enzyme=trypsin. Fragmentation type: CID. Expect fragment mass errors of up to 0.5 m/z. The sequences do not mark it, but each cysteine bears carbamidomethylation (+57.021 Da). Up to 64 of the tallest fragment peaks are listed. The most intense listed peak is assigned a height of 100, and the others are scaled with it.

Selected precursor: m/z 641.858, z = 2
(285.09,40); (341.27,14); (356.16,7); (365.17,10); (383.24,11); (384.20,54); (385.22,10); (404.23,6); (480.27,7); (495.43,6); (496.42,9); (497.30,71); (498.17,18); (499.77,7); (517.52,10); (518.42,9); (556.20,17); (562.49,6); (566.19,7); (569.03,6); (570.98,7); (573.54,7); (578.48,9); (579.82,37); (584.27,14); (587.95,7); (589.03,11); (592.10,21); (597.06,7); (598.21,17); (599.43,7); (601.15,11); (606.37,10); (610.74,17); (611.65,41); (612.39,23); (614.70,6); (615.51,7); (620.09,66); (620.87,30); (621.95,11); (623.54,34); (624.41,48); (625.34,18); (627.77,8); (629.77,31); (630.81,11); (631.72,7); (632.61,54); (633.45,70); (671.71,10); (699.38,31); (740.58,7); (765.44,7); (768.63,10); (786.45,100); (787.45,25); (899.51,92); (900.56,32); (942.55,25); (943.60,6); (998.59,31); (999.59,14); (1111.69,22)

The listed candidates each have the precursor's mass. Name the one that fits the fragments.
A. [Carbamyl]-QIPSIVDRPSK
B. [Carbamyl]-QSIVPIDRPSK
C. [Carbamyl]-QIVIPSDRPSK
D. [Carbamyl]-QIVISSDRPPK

D, [Carbamyl]-QIVISSDRPPK.

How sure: fairly confident, 90%
Peak labels: 285.09 = b2, 341.27 = y3, 356.16 = a3, 384.20 = b3, 385.22 = b3 M+1, 497.30 = y4 or b4, 499.77 = y9^2, 584.27 = b5, 612.39 = y5, 632.61 = prec-H2O^2, 699.38 = y6, 786.45 = y7, 787.45 = y7 M+1, 899.51 = y8, 900.56 = y8 M+1, 942.55 = b8, 943.60 = b8 M+1, 998.59 = y9, 999.59 = y9 M+1, 1111.69 = y10